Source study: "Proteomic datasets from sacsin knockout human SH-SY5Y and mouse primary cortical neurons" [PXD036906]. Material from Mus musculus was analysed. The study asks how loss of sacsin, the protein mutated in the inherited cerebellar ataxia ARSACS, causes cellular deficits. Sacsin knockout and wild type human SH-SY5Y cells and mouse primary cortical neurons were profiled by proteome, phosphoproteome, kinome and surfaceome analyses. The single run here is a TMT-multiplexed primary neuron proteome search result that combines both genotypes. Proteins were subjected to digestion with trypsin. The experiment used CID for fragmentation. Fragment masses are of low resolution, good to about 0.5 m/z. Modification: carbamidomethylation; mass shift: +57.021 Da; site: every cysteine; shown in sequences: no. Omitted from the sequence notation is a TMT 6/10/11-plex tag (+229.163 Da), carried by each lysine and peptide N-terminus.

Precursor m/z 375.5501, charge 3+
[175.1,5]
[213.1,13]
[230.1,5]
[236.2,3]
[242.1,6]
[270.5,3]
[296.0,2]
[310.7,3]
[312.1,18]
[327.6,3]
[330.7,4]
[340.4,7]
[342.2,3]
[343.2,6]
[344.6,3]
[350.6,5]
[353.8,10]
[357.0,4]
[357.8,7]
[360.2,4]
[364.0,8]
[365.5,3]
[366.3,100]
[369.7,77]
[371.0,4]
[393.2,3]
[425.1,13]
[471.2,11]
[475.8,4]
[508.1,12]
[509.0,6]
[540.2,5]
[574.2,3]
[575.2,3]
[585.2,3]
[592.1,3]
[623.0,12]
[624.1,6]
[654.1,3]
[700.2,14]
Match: IQNDLHR
Conf.: very strong
Monoisotopic mass: 1123.6301 Da
Bond coverage: 6 of 6
Protein: Volume-regulated anion channel subunit LRRC8B (Lrrc8b, Q5DU41)
Order not fixed by the main ion series: none
Assignments:
ion	m/z
y1	175.1
y4 2+	270.5
y2	312.1
y5 2+	327.6
b1	343.2
b4 2+	350.6
prec-H2O 3+	369.7
y3	425.1
b2	471.2
b6 2+	475.8
y4	540.2
b3	585.2
b4	700.2